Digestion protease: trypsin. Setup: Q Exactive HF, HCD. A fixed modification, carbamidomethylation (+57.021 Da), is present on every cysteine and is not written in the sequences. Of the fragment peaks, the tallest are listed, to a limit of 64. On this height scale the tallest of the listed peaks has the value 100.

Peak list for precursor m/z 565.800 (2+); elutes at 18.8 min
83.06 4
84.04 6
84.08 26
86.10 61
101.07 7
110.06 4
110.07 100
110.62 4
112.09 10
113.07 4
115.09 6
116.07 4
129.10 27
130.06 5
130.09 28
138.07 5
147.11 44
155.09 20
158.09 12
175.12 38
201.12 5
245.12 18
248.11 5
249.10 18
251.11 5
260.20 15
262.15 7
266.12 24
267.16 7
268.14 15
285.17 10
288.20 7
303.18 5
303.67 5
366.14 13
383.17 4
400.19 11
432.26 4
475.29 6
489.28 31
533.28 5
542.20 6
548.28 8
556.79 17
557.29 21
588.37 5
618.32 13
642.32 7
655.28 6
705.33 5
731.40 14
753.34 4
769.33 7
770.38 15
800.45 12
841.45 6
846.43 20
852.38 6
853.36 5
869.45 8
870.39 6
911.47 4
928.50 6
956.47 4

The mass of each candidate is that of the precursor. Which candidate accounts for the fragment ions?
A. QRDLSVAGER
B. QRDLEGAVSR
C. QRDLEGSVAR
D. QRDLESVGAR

Final answer: B, QRDLEGAVSR. b and y ions matched: 7 for A, 13 for B, 10 for C and 10 for D.

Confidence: 99%
Peak labels:
- 86.10: Imm-L/I
- 175.12: y1
- 489.28: y5
- 557.29: prec-NH3++
- 846.43: y8
- 245.12: y2-NH3
- 556.79: prec-H2O++
- 268.14: b2-NH3
- 770.38: b7
- 731.40: y7
- 618.32: y6
- 158.09: y1-NH3
- 400.19: b3
- 112.09: Imm-R-NH3
- 285.17: b2
- 869.45: b8
- 642.32: b5
- 262.15: y2
- 101.07: a1
- 267.16: b2-H2O
- 84.04: Imm-E-H2O
- 841.45: a8
- 383.17: b3-NH3
- 956.47: b9
- 432.26: y4
Further peaks fit a co-eluting peptide: HQM(ox)ELNTLK (2+), giving y1 147.11, y2 260.20, b2 266.12, y4 475.29, b4 542.20, y5 588.37, b6 769.33